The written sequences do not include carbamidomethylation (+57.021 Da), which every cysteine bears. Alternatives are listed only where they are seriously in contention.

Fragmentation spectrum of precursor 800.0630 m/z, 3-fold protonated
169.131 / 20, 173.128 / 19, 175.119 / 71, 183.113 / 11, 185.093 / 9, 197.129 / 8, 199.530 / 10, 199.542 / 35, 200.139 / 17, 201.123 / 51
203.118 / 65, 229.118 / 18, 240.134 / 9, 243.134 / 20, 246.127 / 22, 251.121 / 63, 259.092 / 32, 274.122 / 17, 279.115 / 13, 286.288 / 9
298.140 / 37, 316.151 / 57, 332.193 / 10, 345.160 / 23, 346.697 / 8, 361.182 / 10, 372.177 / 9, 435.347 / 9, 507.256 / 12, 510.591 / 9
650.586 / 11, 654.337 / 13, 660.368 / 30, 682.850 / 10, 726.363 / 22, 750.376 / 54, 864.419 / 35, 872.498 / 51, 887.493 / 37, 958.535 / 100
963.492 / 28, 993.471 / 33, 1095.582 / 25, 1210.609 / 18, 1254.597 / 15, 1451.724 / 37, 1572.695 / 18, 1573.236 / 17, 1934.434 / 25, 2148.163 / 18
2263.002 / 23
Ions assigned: 175.119 -> y1+ +R | 361.182 -> y3+ +AD | 660.368 -> y6+ +TVV | 887.493 -> y8+ +NI | 958.535 -> y9+ +A | 1095.582 -> y10+ +H | 1210.609 -> y11+ +N[Deamidated] | 654.337 -> y12++ +P | 682.850 -> y13++ +G | 1451.724 -> y14+ +S | 726.363 -> y14++ | 201.123 -> b2+ +LS | 316.151 -> b3+ +D | 183.113 -> b2-H2O+ | 298.140 -> b3-H2O+ | 173.128 -> a2+ | 229.118 -> int. DL | 243.134 -> int. LE | 259.092 -> int. EE | 372.177 -> int. LEE
Best candidate: LSDLEEFISGPN[Deamidated]HANITVVADR
Chance of being right: 90%
Theoretical neutral mass: 2397.1812 Da | Error: -5.9 ppm | Matched intensity: 47% | Backbone bonds with an ion: 12 of 21 | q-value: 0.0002 | Species: Schistosoma mansoni | Observed mass: 2397.167 Da | Residues whose order the peaks leave open: L1-S2, L4-I8, N15-I16, T17-V19, A20-D21

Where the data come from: Source organism: Schistosoma mansoni. Conditions of this sample: material: esophageal fragment; time: adult, 45 days after mouse infection. Enzymatic digestion was performed using trypsin.